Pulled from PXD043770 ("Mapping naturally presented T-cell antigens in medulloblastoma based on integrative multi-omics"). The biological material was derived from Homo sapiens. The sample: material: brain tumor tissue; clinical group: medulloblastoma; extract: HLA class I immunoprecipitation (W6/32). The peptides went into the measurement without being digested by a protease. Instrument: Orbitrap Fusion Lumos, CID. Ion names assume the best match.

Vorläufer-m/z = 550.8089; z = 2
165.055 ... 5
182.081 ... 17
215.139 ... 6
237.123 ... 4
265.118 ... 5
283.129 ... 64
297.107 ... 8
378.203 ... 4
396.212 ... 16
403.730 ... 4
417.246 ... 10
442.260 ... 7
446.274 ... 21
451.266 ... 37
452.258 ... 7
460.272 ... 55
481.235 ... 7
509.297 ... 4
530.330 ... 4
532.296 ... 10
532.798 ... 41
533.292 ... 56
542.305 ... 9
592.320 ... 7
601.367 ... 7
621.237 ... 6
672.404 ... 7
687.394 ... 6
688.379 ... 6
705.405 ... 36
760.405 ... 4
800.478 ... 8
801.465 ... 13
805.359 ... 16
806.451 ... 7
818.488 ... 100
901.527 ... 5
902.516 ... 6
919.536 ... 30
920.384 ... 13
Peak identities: 182.081 (y1 +Y); 283.129 (y2 +T); 396.212 (y3 +L); 509.297 (y4 +L); 592.320 (b5); 705.405 (b6 +L); 818.488 (b7 +L); 919.536 (b8 +T); 460.272 (b8(2+)); 265.118 (y2-18); 378.203 (y3-18); 687.394 (b6-18); 688.379 (b6-17); 800.478 (b7-18); 801.465 (b7-17); 901.527 (b8-18); 902.516 (b8-17); 451.266 (b8-18(2+)); 215.139 (internal LT)
Match: QVHNLLLTY (prob. 99%)
Chemical formula: C51H81N13O14
Monoisotopic mass: 1099.6026 Da
Share of listed intensity explained: 63%
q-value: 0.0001
Protein: ADP-ribosylation factor-like protein 6-interacting protein 1 (ARL6IP1, Q15041)